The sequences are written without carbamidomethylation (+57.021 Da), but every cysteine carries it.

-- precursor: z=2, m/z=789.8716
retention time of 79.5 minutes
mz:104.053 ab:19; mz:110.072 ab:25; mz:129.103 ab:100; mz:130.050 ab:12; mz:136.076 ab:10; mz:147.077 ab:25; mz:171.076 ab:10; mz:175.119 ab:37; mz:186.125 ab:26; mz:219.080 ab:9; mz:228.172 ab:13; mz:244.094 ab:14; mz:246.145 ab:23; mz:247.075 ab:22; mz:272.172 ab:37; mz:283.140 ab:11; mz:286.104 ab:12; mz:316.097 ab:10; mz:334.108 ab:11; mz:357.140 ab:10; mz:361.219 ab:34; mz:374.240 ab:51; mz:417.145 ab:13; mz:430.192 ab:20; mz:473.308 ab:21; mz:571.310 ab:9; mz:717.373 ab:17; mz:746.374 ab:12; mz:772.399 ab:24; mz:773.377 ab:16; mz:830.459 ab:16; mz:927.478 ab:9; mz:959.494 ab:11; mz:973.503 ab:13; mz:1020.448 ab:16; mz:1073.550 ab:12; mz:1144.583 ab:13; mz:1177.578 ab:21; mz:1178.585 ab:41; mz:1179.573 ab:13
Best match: MDSTANELEDVKVQ 99%
Precursor error: +2.8 ppm | Bond coverage: 10 of 13 | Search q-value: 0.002 | Observed mass: 1577.729 Da | Cleavage: one end was not made by the enzyme
Labelled peaks:
- imm(M), 104.05
- y(1)-17, 130.05
- y(1), 147.08
- a(2), 219.08
- y(2), 246.15
- b(2), 247.08
- b(3)-18, 316.10
- b(3), 334.11
- y(3), 374.24
- b(4)-18, 417.15
- y(4), 473.31
- y(5)-17, 571.31
- y(6), 717.37
- y(7), 830.46
- y(9), 1073.55
- y(10), 1144.58

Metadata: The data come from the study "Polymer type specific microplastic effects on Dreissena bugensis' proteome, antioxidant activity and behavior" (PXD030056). Material from Dreissena rostriformis bugensis was analysed. Experimental condition: material: digestive gland. The sample was digested using trypsin. MS used: Q Exactive HF-X.